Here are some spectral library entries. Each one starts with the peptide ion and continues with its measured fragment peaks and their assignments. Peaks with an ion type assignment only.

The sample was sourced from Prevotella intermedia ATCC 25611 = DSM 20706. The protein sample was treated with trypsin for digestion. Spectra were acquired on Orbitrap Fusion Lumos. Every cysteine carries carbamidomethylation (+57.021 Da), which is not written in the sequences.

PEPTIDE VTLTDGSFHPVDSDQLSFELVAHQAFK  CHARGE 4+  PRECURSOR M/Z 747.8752
-----
- 1276.669 / 100% y11
- 173.128 / 98% a2
- 201.123 / 94% b2
- 800.441 / 87% y7
- 1016.015 / 78% y18++
- 701.373 / 78% y6
- 187.144 / 73% internal TL-CO
- 913.523 / 71% y8
- 120.080 / 55% immonium F
- 892.432 / 54% y24+++
- 630.338 / 54% y5
- 1042.563 / 54% y9
- 1189.637 / 39% y10
- 147.113 / 39% y1
- 296.198 / 35% b3-H2O
- 110.071 / 34% immonium H
- 493.278 / 30% y4
- 294.181 / 27% y2
- 129.102 / 25% y1-H2O
- 365.218 / 23% y3
- 215.139 / 22% internal TL
- 183.112 / 22% y3++
- 930.115 / 21% y25+++
- 130.086 / 17% y1-NH3
-----
Chance of being right: 0.99

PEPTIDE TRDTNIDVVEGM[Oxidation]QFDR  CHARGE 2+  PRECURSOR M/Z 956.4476
-----
- 924.448 / 100% precursor-CH4SO++
- 816.385 / 13% b7
- 175.119 / 9% y1
- 1032.511 / 7% y9-CH4SO
- 915.447 / 5% b8
- 1673.774 / 5% b15-CH4SO
- 705.333 / 4% y6-CH4SO
- 1147.535 / 3% y10-CH4SO
- 1143.565 / 3% b10
- 1096.514 / 3% y9
- 947.941 / 3% precursor-NH3++
- 1014.520 / 3% b9
- 933.442 / 2% y8-CH4SO
- 241.129 / 2% b2-NH3
- 1475.710 / 2% y13-CH4SO
- 947.446 / 2% precursor-H2O++
- 373.183 / 2% b3
- 834.375 / 2% y7-CH4SO
- 986.525 / 1% a9
- 258.156 / 1% b2
- 769.331 / 1% y6
- 1737.768 / 1% b15
- 1200.581 / 1% b11
- 565.274 / 1% y4
-----
Chance of being right: 0.99

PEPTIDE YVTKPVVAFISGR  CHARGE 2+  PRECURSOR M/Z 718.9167
-----
- 945.552 / 100% y9
- 230.150 / 29% internal TK
- 235.144 / 14% a2
- 1174.695 / 13% y11
- 263.139 / 12% b2
- 749.432 / 7% y7
- 650.363 / 6% y6
- 212.139 / 6% internal TK-H2O
- 1073.648 / 5% y10
- 136.076 / 5% immonium Y
- 364.187 / 5% b3
- 848.500 / 5% y8
- 537.328 / 5% y10++
- 473.280 / 4% y9++
- 579.326 / 3% y5
- 197.128 / 2% internal PV
- 514.303 / 2% internal PVVAF
- 587.852 / 2% y11++
- 928.530 / 2% y9-NH3
- 296.197 / 2% internal PVV
- 319.172 / 1% y3
- 474.273 / 1% b4-H2O
- 169.133 / 1% internal PV-CO
- 175.119 / 1% y1
- 367.234 / 1% internal PVVA
- 627.387 / 1% internal PVVAFI
- 201.124 / 1% internal VT
- 432.257 / 1% y4
-----
Chance of being right: 0.99

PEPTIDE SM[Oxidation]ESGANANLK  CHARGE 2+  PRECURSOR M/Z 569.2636
-----
- 903.453 / 100% y9
- 687.378 / 58% y7
- 235.075 / 50% b2
- 774.411 / 47% y8
- 537.265 / 37% precursor-CH4SO++
- 171.076 / 30% b2-CH4SO
- 129.102 / 24% y1-H2O
- 147.113 / 23% y1
- 885.442 / 17% y9-H2O
- 374.240 / 17% y3
- 559.320 / 13% y5
- 260.197 / 11% y2
- 525.748 / 11% y10++
- 130.086 / 10% y1-NH3
- 445.277 / 10% y4
- 217.082 / 10% internal ES
- 630.357 / 9% y6
- 86.096 / 9% immonium L/I
- 493.749 / 7% y10-CH4SO++
- 84.080 / 7% immonium K-NH3
- 387.709 / 6% y8++
- 814.330 / 6% b9-CH4SO
- 186.087 / 5% internal AN
- 756.399 / 5% y8-H2O
- 300.117 / 4% b3-CH4SO
- 199.071 / 4% internal ES-H2O
- 757.389 / 4% y8-NH3
-----
Chance of being right: 0.99